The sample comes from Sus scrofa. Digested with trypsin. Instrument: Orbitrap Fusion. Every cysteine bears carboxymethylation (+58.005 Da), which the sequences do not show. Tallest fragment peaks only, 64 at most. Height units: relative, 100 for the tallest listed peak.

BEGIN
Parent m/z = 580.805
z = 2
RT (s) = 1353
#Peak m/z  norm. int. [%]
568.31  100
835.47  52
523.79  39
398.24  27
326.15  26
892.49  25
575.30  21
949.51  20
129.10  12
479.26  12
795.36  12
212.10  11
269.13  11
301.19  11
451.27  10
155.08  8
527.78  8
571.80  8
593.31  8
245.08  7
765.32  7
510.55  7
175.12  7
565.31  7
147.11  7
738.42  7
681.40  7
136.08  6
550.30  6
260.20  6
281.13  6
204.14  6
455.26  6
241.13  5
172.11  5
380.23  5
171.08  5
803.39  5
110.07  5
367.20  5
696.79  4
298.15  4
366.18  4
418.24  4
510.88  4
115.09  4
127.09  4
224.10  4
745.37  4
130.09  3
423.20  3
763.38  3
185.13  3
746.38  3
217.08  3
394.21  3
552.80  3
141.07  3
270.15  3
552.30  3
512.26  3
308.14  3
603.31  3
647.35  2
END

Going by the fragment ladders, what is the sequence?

The precursor appears at m/z 580.805 with charge 2+; its neutral mass is 1159.595 Da.

y series, reading in from the C-terminus, initial value water plus a proton (19.018):
y1 147.11: +128.09 = K
y2 204.14: +57.03 = G
y3 301.19: +97.05 = P
y4 398.24: +97.05 = P
y5 455.26: +57.02 = G
y6 568.31: +113.05 = P(+15.99)
y7 681.40: +113.09 = L/I
y8 738.42: +57.02 = G
y9 835.47: +97.05 = P
y10 892.49: +57.02 = G
y11 949.51: +57.02 = G
Remaining mass between the last y ion and MH+: 211.09 = a gap, perhaps N + P

Stepping through the b ions from the N-terminus, beginning from a proton (1.007):
b(n) 212.10: +211.09 = a gap, perhaps N + P
b(n) 269.13: +57.03 = G
b(n) 326.15: +57.02 = G
b(n) 423.20: +97.05 = P
b(n) 593.31: +170.11 = a gap, perhaps A + V, or G + L/I
b(n) 763.38: +170.07 = an open gap

These singly charged ions give only part of the sequence: [211.09 Da]GGPGLP[Oxidation]GPPGK. Leu and Ile weigh the same, so both are written L.

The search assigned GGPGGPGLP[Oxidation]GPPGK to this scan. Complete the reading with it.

GGP weighs 211.096, for the gap of 211.09.
Peptide mass: 1159.599 Da (calculated).

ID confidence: 90%
Peak identities: y1 147.11, y2 204.14, y3 301.19, y4 398.24, y5 455.26, y6 568.31, y7 681.40, y8 738.42, y9 835.47, y9²⁺ 418.24, y10 892.49, y11 949.51, y12²⁺ 523.79, y13²⁺ 552.30, b3 212.10, b4 269.13, b5 326.15, b6 423.20, b8 593.31, b10 763.38, y1-H2O 129.10, y1-NH3 130.09, y4-H2O 380.23, b5-H2O 308.14, b8-H2O 575.30, b10-H2O 745.37, a4 241.13, a5 298.15, a8 565.31, prec-H2O²⁺ 571.80, int. GP-CO 127.09, int. GP 155.08, int. P[Oxidation]G 171.08, int. PGGPG 366.18, int. PGGPGL 479.26, y13²⁺ 13C 552.80